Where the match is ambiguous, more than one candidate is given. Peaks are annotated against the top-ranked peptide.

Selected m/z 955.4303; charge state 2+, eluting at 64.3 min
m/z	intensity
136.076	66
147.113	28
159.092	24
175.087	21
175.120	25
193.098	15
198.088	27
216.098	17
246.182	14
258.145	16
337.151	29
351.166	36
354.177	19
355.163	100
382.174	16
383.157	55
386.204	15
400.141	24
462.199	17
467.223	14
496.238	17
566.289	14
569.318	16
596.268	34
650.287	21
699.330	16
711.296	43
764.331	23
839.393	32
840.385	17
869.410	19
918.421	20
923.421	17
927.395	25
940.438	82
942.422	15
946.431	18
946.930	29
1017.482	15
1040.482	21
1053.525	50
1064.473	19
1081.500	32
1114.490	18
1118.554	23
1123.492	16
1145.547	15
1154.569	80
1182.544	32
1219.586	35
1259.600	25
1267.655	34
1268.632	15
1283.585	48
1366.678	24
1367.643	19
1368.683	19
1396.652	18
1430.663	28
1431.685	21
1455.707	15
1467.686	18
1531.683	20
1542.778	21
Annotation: 147.113 -> y_1 +K; 246.182 -> y_2 +V; 569.318 -> y_4 +HW; 918.421 -> y_6 +W[Oxidation]M[Oxidation]; 1081.500 -> y_7 +Y; 1182.544 -> y_8 +T; 1283.585 -> y_9 +T; 1430.663 -> y_10 +F; 1531.683 -> y_11 +T; 216.098 -> b_3 +ASG; 699.330 -> y_5-NH3; 1064.473 -> y_7-NH3; 1219.586 -> y_9-CH4SO; 198.088 -> b_3-H2O; 462.199 -> b_5-H2O; 946.431 -> precursor-H2O 2+; 946.930 -> precursor-NH3 2+; 136.076 -> Y immonium; 159.092 -> W immonium
Proposed peptide: ASGYTFTTYW[Oxidation]M[Oxidation]HWVK 0.85
Modifications: oxidation on W10 and oxidation on M11
Molecular formula: C91H120N20O24S
Bond coverage: 10 of 14
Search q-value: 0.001
From protein: ScFv 6H8 protein (scFv 6H8, Q7TQM2)
Protein's organism: Mus musculus
Neutral mass: 1908.846 Da

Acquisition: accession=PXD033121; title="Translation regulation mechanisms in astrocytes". The sample is from Mus musculus. Protein cleavage by trypsin. The instrument was Q Exactive HF, and the fragmentation method was HCD.